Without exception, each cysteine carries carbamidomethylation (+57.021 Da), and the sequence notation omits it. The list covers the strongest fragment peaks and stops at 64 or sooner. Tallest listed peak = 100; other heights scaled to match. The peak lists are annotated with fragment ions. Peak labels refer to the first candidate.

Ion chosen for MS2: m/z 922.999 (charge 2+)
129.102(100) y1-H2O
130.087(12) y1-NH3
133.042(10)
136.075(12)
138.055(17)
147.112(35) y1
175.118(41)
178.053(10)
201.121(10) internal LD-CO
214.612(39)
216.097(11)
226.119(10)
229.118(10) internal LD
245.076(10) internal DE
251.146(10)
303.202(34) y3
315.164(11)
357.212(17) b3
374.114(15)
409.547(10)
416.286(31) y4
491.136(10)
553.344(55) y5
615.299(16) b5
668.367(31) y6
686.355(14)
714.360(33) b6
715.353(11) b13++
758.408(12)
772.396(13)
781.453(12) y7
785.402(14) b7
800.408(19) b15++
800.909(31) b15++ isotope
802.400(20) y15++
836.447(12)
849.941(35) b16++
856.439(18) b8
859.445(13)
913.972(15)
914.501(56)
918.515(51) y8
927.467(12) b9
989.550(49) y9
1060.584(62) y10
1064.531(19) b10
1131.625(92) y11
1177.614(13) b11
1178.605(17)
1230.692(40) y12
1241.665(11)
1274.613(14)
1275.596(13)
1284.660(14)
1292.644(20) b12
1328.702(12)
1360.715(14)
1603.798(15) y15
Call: KLDEEVAAAHLDHLGVK
Confidence: 99%
Mods: none | From protein: Adenosylhomocysteinase (DPMN_193102, A0A9D3Y3L3) | Protein positions: 390-406 | Observed mass: 1843.983 Da | Residues the ladder does not order: K1-L2

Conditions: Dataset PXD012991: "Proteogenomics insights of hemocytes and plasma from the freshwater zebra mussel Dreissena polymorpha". This one is from Dreissena polymorpha. The peptides come from proteins digested with trypsin. Acquisition instrument: Q Exactive.